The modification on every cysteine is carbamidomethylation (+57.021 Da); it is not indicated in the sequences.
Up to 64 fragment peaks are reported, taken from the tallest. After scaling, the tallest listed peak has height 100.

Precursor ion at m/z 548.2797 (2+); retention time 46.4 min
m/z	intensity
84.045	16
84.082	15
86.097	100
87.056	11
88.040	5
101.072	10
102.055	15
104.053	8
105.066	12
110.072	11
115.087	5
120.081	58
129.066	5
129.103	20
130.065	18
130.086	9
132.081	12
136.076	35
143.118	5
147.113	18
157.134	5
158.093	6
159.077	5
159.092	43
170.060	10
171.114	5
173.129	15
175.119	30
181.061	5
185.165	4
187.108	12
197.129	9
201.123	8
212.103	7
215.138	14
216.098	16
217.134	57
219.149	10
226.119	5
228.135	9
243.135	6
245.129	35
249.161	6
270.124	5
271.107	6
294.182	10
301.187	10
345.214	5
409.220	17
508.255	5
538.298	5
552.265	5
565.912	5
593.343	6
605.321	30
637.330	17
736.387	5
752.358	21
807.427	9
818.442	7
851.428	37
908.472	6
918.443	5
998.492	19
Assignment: PFVDLDYAR - very strong, 99%
Mods: none
Formula: C51H74N12O15
Precursor error: +4.7 ppm
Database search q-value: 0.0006
Fragment matches:
86.097  immonium L/I
88.040  immonium D
120.081  immonium F
136.076  immonium Y
158.093  y1-NH3
175.119  y1
217.134  a2
245.129  b2
409.220  y3
637.330  y5
752.358  y6
851.428  y7
998.492  y8

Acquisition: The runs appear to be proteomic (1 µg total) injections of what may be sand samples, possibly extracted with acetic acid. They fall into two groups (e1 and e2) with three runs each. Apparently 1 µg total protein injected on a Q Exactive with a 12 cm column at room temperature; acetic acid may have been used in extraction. For digestion, trypsin was used. Precursors were fragmented using HCD.